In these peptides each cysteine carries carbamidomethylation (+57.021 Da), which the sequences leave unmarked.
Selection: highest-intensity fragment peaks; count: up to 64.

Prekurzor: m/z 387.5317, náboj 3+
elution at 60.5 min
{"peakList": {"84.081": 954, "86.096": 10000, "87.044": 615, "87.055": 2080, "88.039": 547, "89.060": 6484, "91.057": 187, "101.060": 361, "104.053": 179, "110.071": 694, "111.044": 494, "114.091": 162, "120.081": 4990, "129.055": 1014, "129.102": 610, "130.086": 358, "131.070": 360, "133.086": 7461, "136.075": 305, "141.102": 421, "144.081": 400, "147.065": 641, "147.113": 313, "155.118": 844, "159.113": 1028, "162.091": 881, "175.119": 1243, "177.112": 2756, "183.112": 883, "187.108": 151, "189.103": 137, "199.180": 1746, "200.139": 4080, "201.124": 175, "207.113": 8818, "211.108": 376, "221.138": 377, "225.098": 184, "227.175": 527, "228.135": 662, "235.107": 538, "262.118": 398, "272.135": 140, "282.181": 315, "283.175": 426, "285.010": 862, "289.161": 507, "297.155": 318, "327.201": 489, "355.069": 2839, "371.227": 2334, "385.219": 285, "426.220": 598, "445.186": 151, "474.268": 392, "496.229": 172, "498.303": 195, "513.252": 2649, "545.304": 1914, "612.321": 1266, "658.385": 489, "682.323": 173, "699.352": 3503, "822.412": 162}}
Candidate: SFNISVSHNR
Posterior probability: 99%
PTMs: none
Theoretical neutral mass: 1159.5734 Da
Share of listed intensity explained: 52%
Bonds covered: 7 of 9
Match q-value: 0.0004
Residues the ladder does not order: S1-F2, N3-I4
Fragment matches: 86.096 imm. L/I, 207.113 a2+, 120.081 imm. F, 200.139 internal-NI-CO, 699.352 y6+, 513.252 y4+, 87.055 imm. N, 612.321 y5+, 175.119 y1+, 159.113 internal-SV-CO, 183.112 internal-IS-H2O, 110.071 imm. H, 228.135 internal-NI, 426.220 y3+, 235.107 b2+, 289.161 y2+, 262.118 internal-FN, 225.098 internal-SH, 201.124 internal-IS, 682.323 y6-NH3+, 496.229 y4-NH3+, 187.108 internal-SV, 272.135 y2-NH3+

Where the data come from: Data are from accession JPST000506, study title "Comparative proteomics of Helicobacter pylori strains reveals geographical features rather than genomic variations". Sample conditions: organism: Helicobacter pylori. Proteins were subjected to digestion with trypsin.